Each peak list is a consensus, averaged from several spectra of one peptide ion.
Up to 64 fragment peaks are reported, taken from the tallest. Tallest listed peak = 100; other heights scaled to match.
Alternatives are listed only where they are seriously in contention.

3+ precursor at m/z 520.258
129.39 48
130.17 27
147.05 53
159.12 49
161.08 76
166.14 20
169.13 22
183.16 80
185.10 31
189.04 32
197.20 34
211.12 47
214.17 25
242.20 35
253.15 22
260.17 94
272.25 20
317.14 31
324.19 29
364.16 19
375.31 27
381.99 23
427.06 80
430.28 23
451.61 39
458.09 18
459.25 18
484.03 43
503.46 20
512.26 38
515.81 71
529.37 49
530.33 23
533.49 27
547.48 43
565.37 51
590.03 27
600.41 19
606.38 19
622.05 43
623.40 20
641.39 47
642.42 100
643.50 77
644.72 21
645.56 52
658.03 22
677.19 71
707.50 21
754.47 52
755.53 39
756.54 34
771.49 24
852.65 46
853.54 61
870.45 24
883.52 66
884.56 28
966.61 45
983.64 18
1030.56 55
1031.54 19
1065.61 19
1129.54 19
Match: GMQLVM(ox)ELEHDLK
Match probability: 99%
Intensity explained: 38%; Bonds covered: 11 of 12; Order not shown by the fragments: G1-M2
Fragment matches:
* 260.17 = y2
* 161.08 = a2
* 515.81 = y8^2
* 883.52 = y7
* 1030.56 = y8
* 147.05 = y1
* 754.47 = y6
* 565.37 = y9^2
* 529.37 = b5
* 641.39 = y5
* 622.05 = y10^2
* 512.26 = y4
* 242.20 = y2-18
* 189.04 = b2
* 317.14 = b3
* 884.56 = y7 M+1
* 375.31 = y3
* 430.28 = b4
* 530.33 = b5 M+1
* 623.40 = y5-18
* 1129.54 = y9
* 1031.54 = y8 M+1

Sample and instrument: organism=Zea mays. MS/MS fragmentation: HCD. Expect fragment mass errors of up to 0.5 m/z.